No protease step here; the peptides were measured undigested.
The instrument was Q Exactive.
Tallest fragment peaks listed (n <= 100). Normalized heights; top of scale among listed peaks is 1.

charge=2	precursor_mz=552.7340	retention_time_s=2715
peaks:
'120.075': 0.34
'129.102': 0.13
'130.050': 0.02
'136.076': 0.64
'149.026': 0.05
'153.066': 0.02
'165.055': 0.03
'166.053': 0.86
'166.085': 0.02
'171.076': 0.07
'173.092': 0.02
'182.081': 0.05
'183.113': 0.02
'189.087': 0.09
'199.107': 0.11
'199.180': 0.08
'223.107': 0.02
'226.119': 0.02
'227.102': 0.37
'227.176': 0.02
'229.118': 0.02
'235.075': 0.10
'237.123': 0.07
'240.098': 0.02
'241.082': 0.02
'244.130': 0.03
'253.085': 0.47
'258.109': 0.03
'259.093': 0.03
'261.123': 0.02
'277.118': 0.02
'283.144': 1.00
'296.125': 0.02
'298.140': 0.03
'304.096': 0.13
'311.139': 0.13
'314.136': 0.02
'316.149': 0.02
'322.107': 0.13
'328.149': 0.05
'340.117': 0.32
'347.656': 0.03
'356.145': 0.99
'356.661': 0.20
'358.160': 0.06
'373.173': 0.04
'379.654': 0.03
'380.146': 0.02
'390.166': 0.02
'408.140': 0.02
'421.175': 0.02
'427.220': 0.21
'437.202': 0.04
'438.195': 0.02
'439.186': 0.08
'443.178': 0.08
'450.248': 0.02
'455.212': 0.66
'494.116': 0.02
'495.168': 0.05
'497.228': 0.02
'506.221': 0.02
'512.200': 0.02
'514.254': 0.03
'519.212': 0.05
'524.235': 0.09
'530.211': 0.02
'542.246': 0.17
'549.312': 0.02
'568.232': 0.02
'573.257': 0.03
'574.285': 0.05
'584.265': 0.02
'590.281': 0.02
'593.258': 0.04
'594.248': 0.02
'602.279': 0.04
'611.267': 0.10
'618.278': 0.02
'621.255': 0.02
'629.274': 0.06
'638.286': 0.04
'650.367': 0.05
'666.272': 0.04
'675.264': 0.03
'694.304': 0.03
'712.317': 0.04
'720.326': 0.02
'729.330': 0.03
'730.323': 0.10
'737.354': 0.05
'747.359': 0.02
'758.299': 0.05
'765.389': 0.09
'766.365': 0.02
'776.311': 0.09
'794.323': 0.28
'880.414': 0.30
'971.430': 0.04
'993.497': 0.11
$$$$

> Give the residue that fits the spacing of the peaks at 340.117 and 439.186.
It works out to 99.069, which fits valine (V) (residue mass 99.068).

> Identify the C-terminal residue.
The residue is methionine (M).

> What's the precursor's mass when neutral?
Neutral mass = 2 × (m/z − 1.00728) = 1103.453 Da.

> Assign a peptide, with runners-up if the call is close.
FYPEEVSSM(ox) - firm

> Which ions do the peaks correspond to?
ion	m/z
immonium Y	136.076
y_1	166.053
y_2-CH4SO	189.087
y_2-H2O	235.075
y_2	253.085
a_2	283.144
EVS-H2O internal	298.140
b_2	311.139
EVS internal	316.149
y_3-H2O	322.107
y_3	340.117
PEE internal	356.145
EEV internal	358.160
YPE internal	390.166
y_4-H2O	421.175
y_4	439.186
PEEV internal	455.212
YPEE internal	519.212
PEEVS internal	542.246
y_5	568.232
PEEVSS internal	629.274
a_5	638.286
b_5	666.272
y_7-CH4SO	730.323
y_7-H2O	776.311
y_7	794.323

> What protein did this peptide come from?
Heat shock cognate 71 kDa protein (HSPA8, P11142), residues 114 to 122.

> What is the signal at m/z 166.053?
For m/z 166.053, the assignment is y_1: the last residue (M), charge 1+.